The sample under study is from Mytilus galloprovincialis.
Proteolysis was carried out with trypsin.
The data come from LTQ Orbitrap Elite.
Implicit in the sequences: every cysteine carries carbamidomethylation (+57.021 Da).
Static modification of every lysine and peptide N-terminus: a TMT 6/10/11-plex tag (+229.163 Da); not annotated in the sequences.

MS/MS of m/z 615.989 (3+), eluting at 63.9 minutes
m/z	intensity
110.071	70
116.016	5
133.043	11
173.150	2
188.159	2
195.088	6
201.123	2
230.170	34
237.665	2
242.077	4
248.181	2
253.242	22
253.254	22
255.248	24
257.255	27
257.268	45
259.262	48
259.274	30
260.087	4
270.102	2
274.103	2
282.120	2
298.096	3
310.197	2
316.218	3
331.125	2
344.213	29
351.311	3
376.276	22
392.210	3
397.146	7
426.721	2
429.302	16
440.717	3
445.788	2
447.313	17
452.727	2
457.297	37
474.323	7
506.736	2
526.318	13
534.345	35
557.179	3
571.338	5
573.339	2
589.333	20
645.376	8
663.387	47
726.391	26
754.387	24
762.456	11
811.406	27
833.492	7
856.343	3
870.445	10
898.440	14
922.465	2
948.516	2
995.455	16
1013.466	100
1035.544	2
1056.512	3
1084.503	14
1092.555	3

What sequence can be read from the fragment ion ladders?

The precursor at m/z 615.989, charge 3+, has a neutral mass of 1844.945 Da.

y ions: C-terminus first, starting mass water plus a proton (19.018):
y1 376.276: +357.258 = K(+229.16)
y2 447.313: +71.037 = A
y3 534.345: +87.032 = S
y4 663.387: +129.042 = E
y5 762.456: +99.069 = V
y6 833.492: +71.036 = A
y7 948.516: +115.024 = D
y8 1035.544: +87.028 = S
What remains between the final y ion and the whole peptide (MH+)? 810.41 = an unread stretch

The b series is read from the N-terminus and starts from a proton (1.007):
b1 344.213: +343.206 = N with the terminal +229.16
b2 457.297: +113.084 = L/I
b4 754.387: +297.090 = a mass that would fit C(+57.02) + H
b5 811.406: +57.019 = G
b6 898.440: +87.034 = S
b7 1013.466: +115.026 = D
b8 1084.503: +71.037 = A

These steps get as far as NL<gap 297.090>GSDAVESAK, leaving the gaps open. I and L are not distinguished.

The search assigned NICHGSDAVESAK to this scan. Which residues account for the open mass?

The gap of 297.090 is C[+57.0215]H, calculated 297.090.
Peptide mass: 1844.946 Da (calculated).

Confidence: firm
Assignments:
y1: 376.28
y2: 447.31
y3: 534.35
y4: 663.39
y5: 762.46
y6: 833.49
y7: 948.52
y8: 1035.54
b1: 344.21
b2: 457.30
b4: 754.39
b5: 811.41
b6: 898.44
b7: 1013.47
b8: 1084.50
y4-H2O: 645.38
b6-H2O²⁺: 440.72
b7-H2O: 995.46
a1: 316.22
a2: 429.30
a3: 589.33
a4: 726.39
a6: 870.45
a8: 1056.51
int(HG): 195.09
int(GSD-H2O): 242.08
int(GSD): 260.09
int(CH-CO): 270.10
int(SDA): 274.10
int(HGS): 282.12
int(CH): 298.10
int(GSDA): 331.13
int(HGSD): 397.15
immonium H: 110.07
immonium C(cam): 133.04
whole tag: 230.17